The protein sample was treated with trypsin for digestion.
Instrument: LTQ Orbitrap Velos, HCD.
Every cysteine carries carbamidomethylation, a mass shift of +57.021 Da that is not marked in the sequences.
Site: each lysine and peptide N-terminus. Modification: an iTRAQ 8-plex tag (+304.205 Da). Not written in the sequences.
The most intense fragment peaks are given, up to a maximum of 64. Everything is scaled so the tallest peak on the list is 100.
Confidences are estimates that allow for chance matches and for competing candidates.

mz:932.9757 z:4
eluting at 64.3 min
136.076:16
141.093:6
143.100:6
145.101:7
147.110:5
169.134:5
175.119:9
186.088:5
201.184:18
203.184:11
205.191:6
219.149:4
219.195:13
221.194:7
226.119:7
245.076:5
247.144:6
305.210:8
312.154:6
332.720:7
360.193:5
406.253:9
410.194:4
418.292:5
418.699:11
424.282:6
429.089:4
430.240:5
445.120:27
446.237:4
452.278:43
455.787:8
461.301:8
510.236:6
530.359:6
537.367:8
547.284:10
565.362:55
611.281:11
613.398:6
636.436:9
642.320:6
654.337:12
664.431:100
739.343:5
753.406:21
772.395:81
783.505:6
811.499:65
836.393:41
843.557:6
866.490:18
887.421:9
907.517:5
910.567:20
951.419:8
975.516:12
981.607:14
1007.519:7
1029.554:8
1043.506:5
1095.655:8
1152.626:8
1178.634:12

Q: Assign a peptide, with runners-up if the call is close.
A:
* FLVFVANFDENDPKTFEGVDPQTTSM[+15.9949]R | 0.99

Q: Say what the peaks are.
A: y1+ (175.12) | int AN (186.09) | int VF-CO (219.15) | int PQ (226.12) | int DE (245.08) | int VF (247.14) | intact tag (305.21) | int VDP (312.15) | y7++ (418.70) | a1+ (424.28) | y4-CH4SO+ (446.24) | b1+ (452.28) | y4+ (510.24) | int PK (530.36) | a2+ (537.37) | y5-CH4SO+ (547.28) | b2+ (565.36) | y5+ (611.28) | a3+ (636.44) | b3+ (664.43) | y6+ (739.34) | y7-CH4SO+ (772.40) | a4+ (783.51) | b4+ (811.50) | y7+ (836.39) | y8-CH4SO+ (887.42) | int PKTFE (907.52) | b5+ (910.57) | y8+ (951.42) | y15-CH4SO++ (975.52) | b6+ (981.61) | y15++ (1007.52) | y10-CH4SO+ (1043.51) | b7+ (1095.66)

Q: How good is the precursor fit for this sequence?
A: The calculated value is m/z 932.9736, and the resulting error is +2.2 ppm.

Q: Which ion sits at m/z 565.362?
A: At m/z 565.362 the ion is b2+, which denotes the first 2 residues (FL), charge 1+.

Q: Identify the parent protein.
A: Rab GDP dissociation inhibitor alpha (Gdi1, P50398, Rattus norvegicus), residues 143 to 169.

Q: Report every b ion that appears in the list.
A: b1, b2, b3, b4, b5, b6 and b7.